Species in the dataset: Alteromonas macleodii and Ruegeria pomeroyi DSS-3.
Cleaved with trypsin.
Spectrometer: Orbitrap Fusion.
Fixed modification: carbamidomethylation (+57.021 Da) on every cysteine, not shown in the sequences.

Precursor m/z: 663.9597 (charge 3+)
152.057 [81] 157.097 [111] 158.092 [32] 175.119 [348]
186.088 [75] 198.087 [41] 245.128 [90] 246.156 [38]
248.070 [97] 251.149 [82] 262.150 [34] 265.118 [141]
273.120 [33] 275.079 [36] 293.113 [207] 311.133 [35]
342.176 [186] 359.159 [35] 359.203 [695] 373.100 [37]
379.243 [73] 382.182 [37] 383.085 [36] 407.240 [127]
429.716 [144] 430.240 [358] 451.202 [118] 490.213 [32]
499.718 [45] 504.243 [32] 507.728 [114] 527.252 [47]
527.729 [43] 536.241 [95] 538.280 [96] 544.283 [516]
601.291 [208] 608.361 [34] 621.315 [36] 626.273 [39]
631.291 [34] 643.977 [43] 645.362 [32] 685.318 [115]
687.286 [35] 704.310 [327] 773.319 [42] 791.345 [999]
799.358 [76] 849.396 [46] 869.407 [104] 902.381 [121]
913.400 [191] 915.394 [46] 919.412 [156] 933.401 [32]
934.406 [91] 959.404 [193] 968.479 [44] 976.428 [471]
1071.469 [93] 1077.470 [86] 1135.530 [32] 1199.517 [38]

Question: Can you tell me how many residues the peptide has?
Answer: The peptide has 18 residues.

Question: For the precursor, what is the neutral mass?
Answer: M = (m/z − 1.00728) × 3 = 1988.857 Da.

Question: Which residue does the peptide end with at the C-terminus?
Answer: The residue is arginine (R).

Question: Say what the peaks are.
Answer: 157.097 b2, 158.092 y1-NH3, 175.119 y1, 186.088 internal GQ, 248.070 internal SC, 251.149 internal LH, 262.150 y2, 273.120 internal NTG, 275.079 internal CN, 342.176 y3-NH3, 359.203 y3, 379.243 a4, 407.240 b4, 430.240 y4, 451.202 y8-H2O++, 507.728 b9++, 527.252 y5-NH3, 527.729 b10-NH3++, 536.241 b10++, 538.280 b5, 544.283 y5, 621.315 b6-CH4SO, 685.318 b6, 687.286 y6-NH3, 704.310 y6, 791.345 y7, 799.358 b7, 902.381 y8-NH3, 913.400 b8, 919.412 y8, 959.404 y9-NH3, 976.428 y9, 1071.469 b10, 1077.470 y10, 1135.530 b11-CH4SO, 1199.517 b11

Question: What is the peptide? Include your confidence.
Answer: GVLHMM[Oxidation]NNTGQSCNAPSR
Probability correct: 0.95
Close rivals: none

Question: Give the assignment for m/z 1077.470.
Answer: At m/z 1077.470 the ion is y10, which denotes the last 10 residues (TGQSCNAPSR), charge 1+.

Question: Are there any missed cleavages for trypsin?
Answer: None present.

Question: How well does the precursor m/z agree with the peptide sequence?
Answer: Error -2.1 ppm vs. calculated m/z 663.9611.

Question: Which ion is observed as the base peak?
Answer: m/z 791.345 = y7; the last 7 residues (SCNAPSR), charge 1+.